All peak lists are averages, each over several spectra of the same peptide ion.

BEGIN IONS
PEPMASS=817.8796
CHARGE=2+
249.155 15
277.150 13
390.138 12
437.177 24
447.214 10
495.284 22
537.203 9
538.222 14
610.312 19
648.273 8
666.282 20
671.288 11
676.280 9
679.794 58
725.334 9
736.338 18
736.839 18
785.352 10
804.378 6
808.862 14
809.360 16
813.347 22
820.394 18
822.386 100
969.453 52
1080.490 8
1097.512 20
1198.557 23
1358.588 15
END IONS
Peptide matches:
1. YLC[Carbamidomethyl]TQFPDDGYKK (secure)
Molecular formula: C74H107N17O23S
Monoisotopic mass: 1633.7446 Da
Bond coverage: 9 of 12
Residues whose order the peaks leave open: G10-K13
Peak identities: 249.16 (a2), 277.15 (b2), 390.14 (int C[Carbamidomethyl]TQ), 437.18 (b3), 495.28 (y4), 537.20 (int C[Carbamidomethyl]TQF), 538.22 (b4), 610.31 (y5), 648.27 (b5-H2O), 666.28 (b5), 671.29 (y11-NH3++), 676.28 (int PDDGYK), 679.79 (y11++), 725.33 (y6), 736.34 (y12++), 736.84 (y12++ isotope), 785.35 (a6), 804.38 (y7-H2O), 808.86 (p-H2O++), 809.36 (p-NH3++), 813.35 (b6), 822.39 (y7), 969.45 (y8), 1080.49 (y9-NH3), 1097.51 (y9), 1198.56 (y10), 1358.59 (y11)

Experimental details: Sample origin: Zea mays. Fragmentation = CID.